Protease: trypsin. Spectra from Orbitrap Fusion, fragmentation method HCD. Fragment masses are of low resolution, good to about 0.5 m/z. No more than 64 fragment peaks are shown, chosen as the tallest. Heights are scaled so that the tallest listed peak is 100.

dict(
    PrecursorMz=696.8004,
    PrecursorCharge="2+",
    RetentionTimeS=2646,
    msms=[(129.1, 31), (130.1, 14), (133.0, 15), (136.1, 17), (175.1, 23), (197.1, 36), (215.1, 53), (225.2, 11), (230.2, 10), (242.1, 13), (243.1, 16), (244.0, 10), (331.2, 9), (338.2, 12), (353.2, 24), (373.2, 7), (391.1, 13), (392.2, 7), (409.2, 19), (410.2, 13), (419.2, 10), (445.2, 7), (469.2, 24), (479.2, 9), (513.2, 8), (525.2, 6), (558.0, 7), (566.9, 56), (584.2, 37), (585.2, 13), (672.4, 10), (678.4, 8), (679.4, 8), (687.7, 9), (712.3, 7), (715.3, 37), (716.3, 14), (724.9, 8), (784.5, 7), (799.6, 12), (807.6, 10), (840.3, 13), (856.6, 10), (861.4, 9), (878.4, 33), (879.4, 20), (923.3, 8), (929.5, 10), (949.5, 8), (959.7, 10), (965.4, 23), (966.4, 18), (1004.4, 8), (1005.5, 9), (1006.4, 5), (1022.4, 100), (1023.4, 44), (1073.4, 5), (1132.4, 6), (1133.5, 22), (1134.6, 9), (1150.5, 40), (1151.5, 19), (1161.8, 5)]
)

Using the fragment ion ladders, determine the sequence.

The neutral mass calculated from the precursor m/z 696.8004 and charge 2+ is 1391.586 Da.

y ladder as read from the C-terminus, with water plus a proton (19.018) as the base:
y1 175.1: +156.1 = R
y2 338.2: +163.1 = Y
y3 469.2: +131.0 = M
y4 584.2: +115.0 = D
y5 715.3: +131.1 = M
y6 878.4: +163.1 = Y
y7 965.4: +87.0 = S
y8 1022.4: +57.0 = G
y9 1150.5: +128.1 = K/Q
Intact peptide (MH+) less the final y ion: 242.1 = a gap that may be E + L/I, or K/Q + N (this step gives no order)

The b ions, taken from the N-terminus, build up from a proton (1.007):
b2 243.1: +242.1 = a gap that may be E + L/I, or K/Q + N (this step gives no order)
b ion 678.4: +435.3 = residues not identified by this step

That gives (242.1 Da)(K/Q)GSYMDMYR; these steps do not settle the rest.

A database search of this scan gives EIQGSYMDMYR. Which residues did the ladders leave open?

242.1 = EI (calculated 242.127)
Its calculated mass is 1391.585 Da, and the precursor gives 1391.586.

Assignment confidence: 99%
Identified fragments: y8 at 1022.4, y9-H2O^2+ at 566.9, a2 at 215.1, y8 M+1 at 1023.4, y9 at 1150.5, y4 at 584.2, y5 at 715.3, y6 at 878.4, b3-H2O at 353.2, y3 at 469.2, y1 at 175.1, y7 at 965.4, y6 M+1 at 879.4, y9 M+1 at 1151.5, y7 M+1 at 966.4, imm Y at 136.1, b2 at 243.1, y5 M+1 at 716.3, y4 M+1 at 585.2, y2 at 338.2, b2-H2O at 225.2, p-H2O^2+ at 687.7, y6-NH3 at 861.4, b6 at 678.4, y8-H2O at 1004.4, y9-H2O at 1132.4